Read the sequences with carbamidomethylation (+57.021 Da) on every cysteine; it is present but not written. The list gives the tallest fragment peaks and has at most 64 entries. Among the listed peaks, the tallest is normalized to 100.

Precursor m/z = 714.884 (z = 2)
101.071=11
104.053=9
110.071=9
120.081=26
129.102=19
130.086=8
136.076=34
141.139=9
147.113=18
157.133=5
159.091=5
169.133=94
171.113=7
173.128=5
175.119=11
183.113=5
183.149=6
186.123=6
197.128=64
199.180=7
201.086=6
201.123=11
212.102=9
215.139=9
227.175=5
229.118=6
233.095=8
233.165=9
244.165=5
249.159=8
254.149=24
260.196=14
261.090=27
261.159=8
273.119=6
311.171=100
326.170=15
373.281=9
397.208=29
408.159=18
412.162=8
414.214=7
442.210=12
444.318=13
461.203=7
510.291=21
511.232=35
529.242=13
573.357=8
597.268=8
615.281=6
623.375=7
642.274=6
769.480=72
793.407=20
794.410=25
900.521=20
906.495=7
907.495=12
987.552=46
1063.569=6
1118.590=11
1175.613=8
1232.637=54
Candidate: [+26.0157]-VAGGMSMPVEAILK (prob. 0.85)
Monoisotopic mass: 1427.7516 Da
Matched intensity: 69%
Bonds covered: 11 of 13
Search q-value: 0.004
Residues whose order the peaks leave open: V1-A2, P8-V9
Ion assignments: imm. M (104.053) | y1-18 (129.102) | y1-17 (130.086) | y1 (147.113) | a2 (169.133) | b2 (197.128) | int(IL-28) (199.180) | int(EA) (201.086) | int(VE-28) (201.123) | int(IL) (227.175) | int(VE) (229.118) | b3 (254.149) | y2 (260.196) | b4 (311.171) | int(PVE) (326.170) | y3 (373.281) | int(PVEA) (397.208) | a5 (414.214) | b5 (442.210) | y4 (444.318) | int(PVEAI) (510.291) | b6-18 (511.232) | b6 (529.242) | y5 (573.357) | int(PVEAIL) (623.375) | b7-18 (642.274) | y7 (769.480) | y8 (900.521) | y9 (987.552) | y10 (1118.590) | y11 (1175.613) | y12 (1232.637)

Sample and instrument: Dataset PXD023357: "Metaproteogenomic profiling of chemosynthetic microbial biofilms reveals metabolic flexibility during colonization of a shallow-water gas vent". Sample conditions: organism: microbial mat metagenome (Epsilon- and Gammaproteobacteria); material: filamentous microbial biofilm; setting: shallow-water marine gas vent, about 3 m depth; extract: total protein, Laemmli buffer and urea, in-gel trypsin digest; method: label-free nanoLC-MS/MS, C18, Q Exactive HF, data-dependent acquisition. Enzyme: trypsin.